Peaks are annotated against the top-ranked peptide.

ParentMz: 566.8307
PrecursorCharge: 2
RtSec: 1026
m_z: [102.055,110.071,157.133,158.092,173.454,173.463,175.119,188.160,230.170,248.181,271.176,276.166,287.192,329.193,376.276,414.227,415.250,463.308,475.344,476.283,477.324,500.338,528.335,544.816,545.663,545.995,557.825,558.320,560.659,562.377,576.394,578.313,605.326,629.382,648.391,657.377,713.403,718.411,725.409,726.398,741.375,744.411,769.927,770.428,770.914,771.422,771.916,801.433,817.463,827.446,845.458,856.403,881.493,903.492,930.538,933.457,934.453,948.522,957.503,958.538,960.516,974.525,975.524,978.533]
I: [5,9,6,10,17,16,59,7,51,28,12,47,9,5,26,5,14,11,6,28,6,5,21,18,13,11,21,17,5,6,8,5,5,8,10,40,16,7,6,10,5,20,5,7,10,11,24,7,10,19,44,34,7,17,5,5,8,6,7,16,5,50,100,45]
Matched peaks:
175.12 → y1+
476.28 → y4+
605.33 → y5+
718.41 → y6+
287.19 → b1+
415.25 → b2+
528.34 → b3+
657.38 → b4+
744.41 → b5+
845.46 → b6+
958.54 → b7+
158.09 → y1-NH3+
271.18 → y2-NH3+
726.40 → b5-H2O+
827.45 → b6-H2O+
500.34 → a3+
629.38 → a4+
817.46 → a6+
557.83 → p-H2O++
558.32 → p-NH3++
102.06 → Imm-E
230.17 → cleaved tag
Best match: [+229.1629]-GQLESTLR (confidence 99%)
Mods: a TMT 6/10/11-plex tag on the N-terminus
Molecular formula: C45[13C]4H86N13[15N]O16
Calculated mass: 1131.6451 Da
Precursor mass error: +1.6 ppm
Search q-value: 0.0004
From protein: Rab GTPase-binding effector protein 1 (RABEP1, Q15276)
Protein's organism: Homo sapiens
Observed mass: 1131.647 Da

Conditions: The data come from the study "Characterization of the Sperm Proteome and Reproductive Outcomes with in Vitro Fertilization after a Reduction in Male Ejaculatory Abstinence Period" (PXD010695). In terms of species, the sample is from Homo sapiens. Conditions of this sample: material: sperm from semen; clinical group: normal. Digestion: trypsin. Instrument: Orbitrap Fusion (fragmentation by HCD).